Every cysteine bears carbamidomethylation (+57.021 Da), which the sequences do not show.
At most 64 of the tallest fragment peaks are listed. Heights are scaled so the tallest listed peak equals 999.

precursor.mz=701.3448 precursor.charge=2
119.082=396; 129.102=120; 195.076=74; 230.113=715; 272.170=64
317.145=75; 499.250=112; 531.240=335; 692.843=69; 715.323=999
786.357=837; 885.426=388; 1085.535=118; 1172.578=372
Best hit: TQSSLVAPSPDDGK (90%)
PTMs: none | Calculated mass: 1400.6783 Da | Share of listed intensity explained: 87% | Backbone bonds with an ion: 6 of 13 | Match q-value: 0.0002 | Measured neutral mass: 1400.675 Da | Order taken from the database: T1-Q2, S4-L5, P8-S9, P10-K14
Matched peaks:
y1-H2O+ 129.102
b2+ 230.113
b3+ 317.145
b5-H2O+ 499.250
y5+ 531.240
y7+ 715.323
y8+ 786.357
y9+ 885.426
y11+ 1085.535
y12+ 1172.578

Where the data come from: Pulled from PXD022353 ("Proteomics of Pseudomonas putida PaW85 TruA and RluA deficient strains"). Taxonomy: Pseudomonas putida KT2440. The sample was digested using trypsin. Acquisition was done on LTQ Orbitrap XL.